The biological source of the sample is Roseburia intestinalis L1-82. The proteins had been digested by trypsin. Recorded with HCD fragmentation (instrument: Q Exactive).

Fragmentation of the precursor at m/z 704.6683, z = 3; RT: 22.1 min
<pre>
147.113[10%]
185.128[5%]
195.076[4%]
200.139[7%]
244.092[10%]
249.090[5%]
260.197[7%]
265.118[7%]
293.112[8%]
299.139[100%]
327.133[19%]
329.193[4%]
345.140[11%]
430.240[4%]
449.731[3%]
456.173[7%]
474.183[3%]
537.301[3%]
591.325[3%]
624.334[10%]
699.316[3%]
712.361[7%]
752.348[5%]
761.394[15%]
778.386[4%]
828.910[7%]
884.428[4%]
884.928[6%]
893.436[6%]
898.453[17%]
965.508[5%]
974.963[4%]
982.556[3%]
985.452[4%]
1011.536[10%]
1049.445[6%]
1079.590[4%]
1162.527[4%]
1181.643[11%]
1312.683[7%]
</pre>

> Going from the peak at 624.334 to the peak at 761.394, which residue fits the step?
The match is histidine (H): gap 137.060, residue mass 137.059.

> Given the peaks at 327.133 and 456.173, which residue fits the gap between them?
The gap is 129.040, which matches glutamate (E), residue mass 129.043.

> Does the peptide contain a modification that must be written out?
No.

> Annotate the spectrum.
299.139 a2, 327.133 b2, 898.453 y7, 761.394 y6, 1181.643 y10, 345.140 TDQ internal, 244.092 DQ internal, 1011.536 y8, 624.334 y5, 147.113 y1, 293.112 YE internal, 265.118 YE-28 internal, 828.910 y14^2, 456.173 b3, 712.361 y12-17^2, 1312.683 y11, 260.197 y2, 893.436 y15^2, 884.928 y15-18^2 isotope, 884.428 y15-18^2, 974.963 y16^2, 778.386 y13^2, 449.731 y7^2, 474.183 ETDQ internal, 591.325 y10^2, 537.301 y4

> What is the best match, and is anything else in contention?
YYETDQMGIIHHSNYIK, 0.99

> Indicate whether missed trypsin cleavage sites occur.
No, none.

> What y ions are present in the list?
y1, y2, y4, y5, y6, y7, y8, y10, y11, y13, y14, y15 and y16.

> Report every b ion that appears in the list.
b2 and b3.

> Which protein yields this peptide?
Acyl-CoA thioester hydrolase, YbgC/YbaW family (RIL182_03092, C7GEY4), residues 27 to 43.